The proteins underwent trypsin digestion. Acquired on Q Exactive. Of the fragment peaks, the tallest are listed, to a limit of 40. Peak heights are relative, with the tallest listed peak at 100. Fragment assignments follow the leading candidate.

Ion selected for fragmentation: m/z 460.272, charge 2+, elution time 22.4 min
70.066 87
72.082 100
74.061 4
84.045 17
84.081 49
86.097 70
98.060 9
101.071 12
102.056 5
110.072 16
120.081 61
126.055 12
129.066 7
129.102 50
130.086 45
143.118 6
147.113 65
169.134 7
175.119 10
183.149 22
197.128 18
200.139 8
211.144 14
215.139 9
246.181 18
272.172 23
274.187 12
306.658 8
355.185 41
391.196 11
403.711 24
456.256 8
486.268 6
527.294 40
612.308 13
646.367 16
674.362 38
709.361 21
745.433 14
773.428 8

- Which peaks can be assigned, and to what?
  m/z 147.11: y1 +K
m/z 246.18: y2 +V
m/z 456.26: b4
m/z 527.29: b5 +A
m/z 674.36: b6 +F
m/z 773.43: b7 +V
m/z 129.10: y1-H2O
m/z 130.09: y1-NH3
m/z 646.37: a6
m/z 745.43: a7
m/z 72.08: V immonium
m/z 84.05: E-H2O immonium
m/z 84.08: K-NH3 immonium
m/z 102.06: E immonium
m/z 120.08: F immonium

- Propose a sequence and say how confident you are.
  RVAEAFVK (95%)

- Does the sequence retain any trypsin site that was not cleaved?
  Number missed: 1, directly after R1.

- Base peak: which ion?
  Ion V immonium is the peak at m/z 72.082: the immonium ion of valine.

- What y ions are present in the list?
  y1 and y2.

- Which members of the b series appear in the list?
  b4, b5, b6 and b7.